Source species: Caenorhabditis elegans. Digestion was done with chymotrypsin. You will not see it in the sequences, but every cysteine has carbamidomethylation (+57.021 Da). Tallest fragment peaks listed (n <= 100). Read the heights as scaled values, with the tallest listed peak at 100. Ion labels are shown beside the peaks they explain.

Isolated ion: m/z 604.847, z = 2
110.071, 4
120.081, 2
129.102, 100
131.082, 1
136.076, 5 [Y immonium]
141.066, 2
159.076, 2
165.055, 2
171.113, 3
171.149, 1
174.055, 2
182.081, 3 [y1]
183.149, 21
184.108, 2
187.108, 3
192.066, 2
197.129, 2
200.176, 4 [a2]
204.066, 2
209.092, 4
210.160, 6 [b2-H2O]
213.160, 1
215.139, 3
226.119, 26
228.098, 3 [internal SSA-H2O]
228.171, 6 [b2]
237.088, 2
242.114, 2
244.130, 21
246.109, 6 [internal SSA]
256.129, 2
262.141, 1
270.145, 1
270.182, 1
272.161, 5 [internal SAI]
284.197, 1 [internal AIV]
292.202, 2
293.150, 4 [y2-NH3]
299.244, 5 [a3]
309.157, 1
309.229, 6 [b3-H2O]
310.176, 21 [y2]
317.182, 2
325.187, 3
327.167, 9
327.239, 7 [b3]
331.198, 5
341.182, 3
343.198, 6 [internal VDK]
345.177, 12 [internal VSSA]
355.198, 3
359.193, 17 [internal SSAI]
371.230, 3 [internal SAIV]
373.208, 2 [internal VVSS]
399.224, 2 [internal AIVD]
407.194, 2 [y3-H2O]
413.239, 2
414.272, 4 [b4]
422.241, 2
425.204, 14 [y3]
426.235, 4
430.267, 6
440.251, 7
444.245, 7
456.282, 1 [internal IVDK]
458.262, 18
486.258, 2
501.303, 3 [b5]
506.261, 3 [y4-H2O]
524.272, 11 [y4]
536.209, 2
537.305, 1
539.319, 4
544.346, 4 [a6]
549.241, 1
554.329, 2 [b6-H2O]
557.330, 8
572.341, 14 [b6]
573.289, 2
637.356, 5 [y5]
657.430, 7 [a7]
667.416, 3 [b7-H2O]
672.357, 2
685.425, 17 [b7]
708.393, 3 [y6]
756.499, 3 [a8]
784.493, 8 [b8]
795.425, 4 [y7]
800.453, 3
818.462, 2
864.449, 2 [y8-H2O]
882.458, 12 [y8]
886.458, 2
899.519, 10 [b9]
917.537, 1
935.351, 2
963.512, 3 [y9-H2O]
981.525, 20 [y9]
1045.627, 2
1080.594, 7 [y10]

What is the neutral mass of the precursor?
The neutral mass is 1207.679 Da, from (m/z − 1.00728) × 2.

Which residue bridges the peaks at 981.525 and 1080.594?
Between the peaks lies a gap of 99.069, matching valine (V), for which the residue mass is 99.068.

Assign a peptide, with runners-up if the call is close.
KVVSSAIVDKY (very high)

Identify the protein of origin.
Probable 26S proteasome regulatory subunit 10B (rpt-4, O17071), residues 214 to 224.

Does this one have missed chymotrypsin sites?
Missed sites: 0.

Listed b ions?
b2, b3, b4, b5, b6, b7, b8 and b9.